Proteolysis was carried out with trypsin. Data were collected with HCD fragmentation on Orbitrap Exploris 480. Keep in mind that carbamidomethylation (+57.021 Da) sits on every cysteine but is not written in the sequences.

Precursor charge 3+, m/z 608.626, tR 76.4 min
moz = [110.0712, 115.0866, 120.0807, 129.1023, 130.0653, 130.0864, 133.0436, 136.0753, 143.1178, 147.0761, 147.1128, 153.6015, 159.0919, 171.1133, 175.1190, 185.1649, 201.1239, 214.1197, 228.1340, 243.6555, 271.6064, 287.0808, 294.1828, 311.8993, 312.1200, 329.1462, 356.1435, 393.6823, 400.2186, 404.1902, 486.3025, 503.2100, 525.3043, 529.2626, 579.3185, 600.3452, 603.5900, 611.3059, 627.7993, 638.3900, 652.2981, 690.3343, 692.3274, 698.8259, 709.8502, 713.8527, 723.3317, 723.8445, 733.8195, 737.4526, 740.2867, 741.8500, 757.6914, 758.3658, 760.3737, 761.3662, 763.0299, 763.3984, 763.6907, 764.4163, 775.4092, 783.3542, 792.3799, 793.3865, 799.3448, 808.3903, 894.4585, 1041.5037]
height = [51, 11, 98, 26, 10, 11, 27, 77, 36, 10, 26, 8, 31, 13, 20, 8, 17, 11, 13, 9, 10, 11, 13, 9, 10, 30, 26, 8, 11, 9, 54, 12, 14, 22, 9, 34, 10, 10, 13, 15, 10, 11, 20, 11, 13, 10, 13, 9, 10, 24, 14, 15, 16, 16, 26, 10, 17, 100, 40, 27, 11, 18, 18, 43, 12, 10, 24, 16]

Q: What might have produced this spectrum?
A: VNDVPEEFMYNPLTR
Probability: 0.99

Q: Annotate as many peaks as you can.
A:
- immonium F, 120.0807
- immonium Y, 136.0753
- y(1), 175.1190
- b(2), 214.1197
- y(4)++, 243.6555
- b(3)-NH3, 312.1200
- b(3), 329.1462
- PEE internal, 356.1435
- y(4), 486.3025
- PEEF internal, 503.2100
- y(5), 600.3452
- y(11)++, 698.8259
- y(6), 763.3984
- b(7), 783.3542
- y(7), 894.4585
- y(8), 1041.5037